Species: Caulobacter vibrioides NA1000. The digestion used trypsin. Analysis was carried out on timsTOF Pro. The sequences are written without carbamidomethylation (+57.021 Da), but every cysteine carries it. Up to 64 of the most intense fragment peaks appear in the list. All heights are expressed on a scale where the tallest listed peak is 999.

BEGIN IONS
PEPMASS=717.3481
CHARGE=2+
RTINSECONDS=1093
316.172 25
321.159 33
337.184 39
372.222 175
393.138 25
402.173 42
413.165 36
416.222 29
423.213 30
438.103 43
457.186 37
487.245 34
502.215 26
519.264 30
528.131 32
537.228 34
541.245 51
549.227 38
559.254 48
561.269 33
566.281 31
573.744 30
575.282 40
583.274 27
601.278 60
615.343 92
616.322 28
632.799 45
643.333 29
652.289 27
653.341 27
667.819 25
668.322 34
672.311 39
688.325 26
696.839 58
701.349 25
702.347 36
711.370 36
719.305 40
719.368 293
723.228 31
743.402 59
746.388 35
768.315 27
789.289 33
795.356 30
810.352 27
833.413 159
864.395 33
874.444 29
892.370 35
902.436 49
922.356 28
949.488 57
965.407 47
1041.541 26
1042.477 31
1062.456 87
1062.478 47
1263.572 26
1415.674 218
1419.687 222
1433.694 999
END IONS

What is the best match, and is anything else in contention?
* VADDTVSMKDPQK	very high, 99%

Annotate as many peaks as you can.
{"y(3)": 372.222, "y(4)": 487.245, "b(5)": 502.215, "y(10)-NH3 2+": 566.281, "b(6)-H2O": 583.274, "b(6)": 601.278, "y(5)": 615.343, "y(12) 2+": 667.819, "y(12) 2+ isotope": 668.322, "b(7)": 688.325, "y(6)": 746.388, "y(7)": 833.413, "b(10)": 1062.478, "y(11)": 1263.572, "prec": 1433.694}

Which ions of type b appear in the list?
b5, b6, b7 and b10.

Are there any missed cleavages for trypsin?
n = 1; after K9.